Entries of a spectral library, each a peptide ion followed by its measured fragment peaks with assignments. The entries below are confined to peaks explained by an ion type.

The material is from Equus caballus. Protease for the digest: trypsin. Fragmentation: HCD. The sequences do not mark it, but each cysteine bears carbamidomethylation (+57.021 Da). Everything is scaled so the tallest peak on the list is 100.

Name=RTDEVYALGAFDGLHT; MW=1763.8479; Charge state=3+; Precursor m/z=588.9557
- 239.114; 43 = y(2)-H2O
- 257.124; 51 = y(2)
- 373.184; 20 = b(3)
- 502.221; 46 = b(4)
- 601.294; 92 = b(5)
- 736.359; 29 = a(6)
- 764.359; 80 = b(6)
- 807.404; 52 = a(7)
- 817.380; 43 = y(8)
- 835.392; 100 = b(7)
$$$$
Confidence: 0.99

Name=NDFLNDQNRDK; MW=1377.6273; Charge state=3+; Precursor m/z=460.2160
- 147.113; 65 = y(1)
- 202.082; 38 = a(2)
- 230.077; 38 = b(2)
- 322.161; 28 = y(5)-NH3²⁺
- 388.191; 33 = y(6)²⁺
- 445.209; 100 = y(7)²⁺
- 501.751; 61 = y(8)²⁺
- 643.313; 35 = y(5)-NH3
- 660.343; 57 = y(5)
- 775.368; 51 = y(6)
- 872.385; 34 = y(7)-NH3
- 889.412; 88 = y(7)
$$$$
Confidence: 0.99